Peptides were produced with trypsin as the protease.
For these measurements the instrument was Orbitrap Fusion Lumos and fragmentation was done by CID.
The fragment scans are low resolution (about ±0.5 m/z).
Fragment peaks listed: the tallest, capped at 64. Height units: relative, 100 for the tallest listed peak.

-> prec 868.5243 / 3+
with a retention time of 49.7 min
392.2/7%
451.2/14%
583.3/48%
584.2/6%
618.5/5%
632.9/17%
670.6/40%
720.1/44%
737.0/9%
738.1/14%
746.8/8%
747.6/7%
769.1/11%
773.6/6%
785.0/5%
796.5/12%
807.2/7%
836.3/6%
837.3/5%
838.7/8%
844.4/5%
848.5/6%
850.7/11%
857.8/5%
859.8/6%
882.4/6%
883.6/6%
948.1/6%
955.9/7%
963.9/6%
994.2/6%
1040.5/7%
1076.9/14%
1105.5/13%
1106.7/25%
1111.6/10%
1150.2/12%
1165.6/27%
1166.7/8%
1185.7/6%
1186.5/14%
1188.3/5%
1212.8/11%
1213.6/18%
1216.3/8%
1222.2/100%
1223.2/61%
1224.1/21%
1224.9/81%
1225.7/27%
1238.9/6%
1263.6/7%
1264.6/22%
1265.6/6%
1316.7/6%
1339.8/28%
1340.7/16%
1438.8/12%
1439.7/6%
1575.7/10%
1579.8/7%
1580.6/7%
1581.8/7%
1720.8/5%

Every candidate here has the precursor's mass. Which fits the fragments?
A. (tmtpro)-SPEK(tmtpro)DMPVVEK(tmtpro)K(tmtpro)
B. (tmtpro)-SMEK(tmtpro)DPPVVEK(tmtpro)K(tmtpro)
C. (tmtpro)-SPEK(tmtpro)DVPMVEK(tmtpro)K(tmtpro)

C fits best.

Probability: 99%
Fragment annotation:
392.2 b1
451.2 y1
583.3 b5^2
632.9 b6^2
670.6 y6^2
720.1 y7^2
738.1 y11^3 or b8-18^2
746.8 b8^2
796.5 b9^2
1076.9 b11^2
1106.7 y11^2
1111.6 y4
1165.6 b5
1166.7 b5 iso1
1225.7 y5-17
1264.6 b6
1265.6 b6 iso1
1339.8 y6
1340.7 y6 iso1
1438.8 y7
1439.7 y7 iso1
1720.8 b10